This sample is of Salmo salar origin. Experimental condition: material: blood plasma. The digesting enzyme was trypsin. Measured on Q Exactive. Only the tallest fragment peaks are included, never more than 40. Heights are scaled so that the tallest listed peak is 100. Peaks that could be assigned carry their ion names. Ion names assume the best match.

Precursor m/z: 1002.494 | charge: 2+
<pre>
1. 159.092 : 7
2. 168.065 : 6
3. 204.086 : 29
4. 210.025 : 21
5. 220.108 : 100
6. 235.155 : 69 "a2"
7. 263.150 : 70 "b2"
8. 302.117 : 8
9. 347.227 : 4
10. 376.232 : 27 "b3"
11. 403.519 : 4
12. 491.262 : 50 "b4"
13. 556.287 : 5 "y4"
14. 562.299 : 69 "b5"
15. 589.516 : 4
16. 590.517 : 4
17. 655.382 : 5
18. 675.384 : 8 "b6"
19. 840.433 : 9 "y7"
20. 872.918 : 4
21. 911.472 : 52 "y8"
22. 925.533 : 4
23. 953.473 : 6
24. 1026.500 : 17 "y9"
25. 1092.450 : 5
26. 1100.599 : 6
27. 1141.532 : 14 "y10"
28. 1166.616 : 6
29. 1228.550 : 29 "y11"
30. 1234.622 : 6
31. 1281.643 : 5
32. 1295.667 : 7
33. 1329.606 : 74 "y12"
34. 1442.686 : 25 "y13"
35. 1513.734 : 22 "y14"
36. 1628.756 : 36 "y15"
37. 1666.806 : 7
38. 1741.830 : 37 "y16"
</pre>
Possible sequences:
#1 [Delta:H(2)C(2)]-VHLDAITSDDAGNIYAFR [fairly high, 90%]
Share of listed intensity explained: 71% | Bond coverage: 11 of 17 | Residues the ladder does not order: V1-H2, G12-I14, Y15-R18